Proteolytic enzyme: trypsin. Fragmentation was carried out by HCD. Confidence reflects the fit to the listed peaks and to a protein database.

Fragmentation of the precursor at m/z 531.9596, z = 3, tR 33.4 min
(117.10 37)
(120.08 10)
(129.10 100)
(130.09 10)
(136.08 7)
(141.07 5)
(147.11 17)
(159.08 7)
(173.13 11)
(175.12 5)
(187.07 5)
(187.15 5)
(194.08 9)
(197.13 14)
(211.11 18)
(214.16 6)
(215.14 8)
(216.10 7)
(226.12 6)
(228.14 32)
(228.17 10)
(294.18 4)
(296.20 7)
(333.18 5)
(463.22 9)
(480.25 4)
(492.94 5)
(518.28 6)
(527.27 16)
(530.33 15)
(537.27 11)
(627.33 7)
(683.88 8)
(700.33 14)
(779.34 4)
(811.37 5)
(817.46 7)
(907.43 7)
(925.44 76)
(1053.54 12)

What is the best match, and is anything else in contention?
VQLTVKPQYGFGEK
Chance of being right: 99%

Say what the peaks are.
y(1) = 147.11; y(3) = 333.18; y(4) = 480.25; y(5) = 537.27; y(6) = 700.33; y(8) = 925.44; y(8)++ = 463.22; y(9) = 1053.54; y(9)++ = 527.27; y(11)++ = 627.33; y(12)++ = 683.88; b(2) = 228.14; y(1)-H2O = 129.10; y(1)-NH3 = 130.09; y(7)-NH3 = 811.37; y(8)-H2O = 907.43; b(2)-NH3 = 211.11; int(GE-CO) = 159.08; int(GE) = 187.07; int(LT-CO) = 187.15; int(LT-H2O) = 197.13; int(LT) = 215.14; int(PQ) = 226.12; int(VK) = 228.17; Imm-F = 120.08; Imm-Y = 136.08